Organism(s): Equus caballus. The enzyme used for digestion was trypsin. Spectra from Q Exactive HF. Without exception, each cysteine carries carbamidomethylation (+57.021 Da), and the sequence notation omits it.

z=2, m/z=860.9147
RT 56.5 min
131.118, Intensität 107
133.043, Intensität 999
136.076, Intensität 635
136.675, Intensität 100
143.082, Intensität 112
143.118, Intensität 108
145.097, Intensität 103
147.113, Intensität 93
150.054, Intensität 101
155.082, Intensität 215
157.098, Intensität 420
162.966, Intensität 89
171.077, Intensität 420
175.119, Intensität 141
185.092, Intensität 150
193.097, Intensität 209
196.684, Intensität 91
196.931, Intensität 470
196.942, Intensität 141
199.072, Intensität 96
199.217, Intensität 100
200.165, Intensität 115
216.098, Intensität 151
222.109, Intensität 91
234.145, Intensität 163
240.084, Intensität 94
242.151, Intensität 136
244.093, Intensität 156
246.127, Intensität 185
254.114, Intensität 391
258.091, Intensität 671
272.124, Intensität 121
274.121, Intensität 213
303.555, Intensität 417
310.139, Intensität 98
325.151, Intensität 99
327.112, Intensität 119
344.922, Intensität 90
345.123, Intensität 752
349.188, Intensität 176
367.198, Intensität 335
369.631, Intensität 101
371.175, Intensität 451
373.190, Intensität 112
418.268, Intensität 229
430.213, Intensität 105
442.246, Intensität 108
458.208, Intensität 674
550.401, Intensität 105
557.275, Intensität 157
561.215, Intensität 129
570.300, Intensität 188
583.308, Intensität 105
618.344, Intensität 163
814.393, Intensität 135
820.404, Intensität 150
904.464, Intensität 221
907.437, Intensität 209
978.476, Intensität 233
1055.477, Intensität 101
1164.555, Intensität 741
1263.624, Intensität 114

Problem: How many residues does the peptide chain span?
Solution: 16 residues.

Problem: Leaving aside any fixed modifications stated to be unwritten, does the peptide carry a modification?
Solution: No.

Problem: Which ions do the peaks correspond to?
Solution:
147.113 → y1 +K
234.145 → y2 +S
418.268 → y4 +AL
618.344 → y6 +AE
820.404 → y8 +SD
907.437 → y9 +S
978.476 → y10 +A
1164.555 → y11 +W
1263.624 → y12 +V
185.092 → b2 +SP
345.123 → b3 +C
458.208 → b4 +L
557.275 → b5 +V
814.393 → b7 +WA
327.112 → b3-H2O
157.098 → a2
430.213 → a4
254.114 → int(AEA-H2O)
272.124 → int(AEA)
371.175 → int(PCL)
373.190 → int(CLV)
133.043 → imm C(cam)

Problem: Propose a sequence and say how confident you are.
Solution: SPCLVWASSDAEALSK 0.99

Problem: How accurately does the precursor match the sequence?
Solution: Referenced to the computed m/z of 860.9142, the error is +0.6 ppm.